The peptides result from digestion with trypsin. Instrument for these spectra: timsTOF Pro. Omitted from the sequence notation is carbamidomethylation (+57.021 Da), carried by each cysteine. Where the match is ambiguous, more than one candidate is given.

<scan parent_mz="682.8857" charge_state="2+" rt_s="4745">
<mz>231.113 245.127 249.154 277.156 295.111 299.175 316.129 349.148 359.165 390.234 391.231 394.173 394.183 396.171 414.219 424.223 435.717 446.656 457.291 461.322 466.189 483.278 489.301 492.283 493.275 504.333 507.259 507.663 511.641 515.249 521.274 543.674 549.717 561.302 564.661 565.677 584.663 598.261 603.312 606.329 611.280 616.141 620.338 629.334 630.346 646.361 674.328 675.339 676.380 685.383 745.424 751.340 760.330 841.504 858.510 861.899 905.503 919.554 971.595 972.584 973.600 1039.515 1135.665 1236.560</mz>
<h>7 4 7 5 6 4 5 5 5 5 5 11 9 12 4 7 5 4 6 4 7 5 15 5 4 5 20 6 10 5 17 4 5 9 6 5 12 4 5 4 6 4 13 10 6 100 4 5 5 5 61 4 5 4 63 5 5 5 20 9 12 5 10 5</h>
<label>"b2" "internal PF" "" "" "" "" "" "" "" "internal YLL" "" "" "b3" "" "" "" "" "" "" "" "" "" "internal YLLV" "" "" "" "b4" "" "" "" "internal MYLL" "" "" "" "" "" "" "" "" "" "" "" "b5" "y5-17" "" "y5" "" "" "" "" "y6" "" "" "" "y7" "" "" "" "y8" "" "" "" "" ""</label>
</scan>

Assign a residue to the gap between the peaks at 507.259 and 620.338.
The residue mass of leucine or isoleucine (L/I) is 113.084, which matches the gap of 113.079.

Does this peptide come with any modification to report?
Modifications to report: none.

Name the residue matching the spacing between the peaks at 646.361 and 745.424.
The observed gap, 99.063, agrees with the residue mass of valine (V), 99.068.

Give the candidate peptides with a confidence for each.
VMYLLVPFLNR - 0.99

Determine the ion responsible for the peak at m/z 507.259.
Peak at m/z 507.259, assigned b4: the first 4 residues (VMYL), charge 1+.

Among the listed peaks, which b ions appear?
b2, b3, b4 and b5.